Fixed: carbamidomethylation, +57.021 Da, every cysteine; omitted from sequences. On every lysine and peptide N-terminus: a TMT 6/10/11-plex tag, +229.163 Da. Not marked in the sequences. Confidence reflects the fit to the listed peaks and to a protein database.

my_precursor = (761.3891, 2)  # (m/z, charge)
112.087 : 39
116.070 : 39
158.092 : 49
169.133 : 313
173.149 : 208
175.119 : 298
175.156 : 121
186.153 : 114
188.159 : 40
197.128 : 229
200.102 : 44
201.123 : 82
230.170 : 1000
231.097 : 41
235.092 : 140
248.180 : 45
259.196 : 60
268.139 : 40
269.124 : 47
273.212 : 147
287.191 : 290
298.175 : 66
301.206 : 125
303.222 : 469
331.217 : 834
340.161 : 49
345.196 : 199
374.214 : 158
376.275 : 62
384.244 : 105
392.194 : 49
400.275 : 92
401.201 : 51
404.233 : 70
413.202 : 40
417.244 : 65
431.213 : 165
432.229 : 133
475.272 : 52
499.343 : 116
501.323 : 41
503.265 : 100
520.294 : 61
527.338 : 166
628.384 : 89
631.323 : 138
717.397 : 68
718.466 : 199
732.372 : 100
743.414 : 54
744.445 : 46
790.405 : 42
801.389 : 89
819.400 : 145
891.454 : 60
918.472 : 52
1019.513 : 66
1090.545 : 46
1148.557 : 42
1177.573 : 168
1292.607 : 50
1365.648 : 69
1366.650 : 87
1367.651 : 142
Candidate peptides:
- DSAQTSVTQ(deam)AQR, high, 90%
Calculated monoisotopic mass: 1520.7634 Da
Backbone bonds with an ion: 10 of 11
Protein: Nuclear mitotic apparatus protein 1 (NUMA1, Q14980)
Position in protein: 632-643
Observed mass: 1520.764 Da
Residues the ladder does not order: A10-Q11
Peaks accounted for: 112.087 (immonium R-NH3); 158.092 (y1-NH3); 175.119 (y1); 230.170 (tag ion); 345.196 (b1); 374.214 (y3); 401.201 (VTQ(deam)A internal); 404.233 (a2); 432.229 (b2); 475.272 (a3); 503.265 (b3); 631.323 (b4); 732.372 (b5); 790.405 (y7); 801.389 (b6-H2O); 819.400 (b6); 891.454 (y8); 918.472 (b7); 1019.513 (b8); 1090.545 (y10); 1148.557 (b9); 1177.573 (y11)

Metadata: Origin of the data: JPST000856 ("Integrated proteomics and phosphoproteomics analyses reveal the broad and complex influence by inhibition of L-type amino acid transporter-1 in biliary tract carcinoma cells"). Sample source (organism): Homo sapiens. Sample details: strain: HuCCT1; material: biliary tract cancer cells; extract: whole proteome. The digesting enzyme was trypsin. MS/MS acquired on Q Exactive.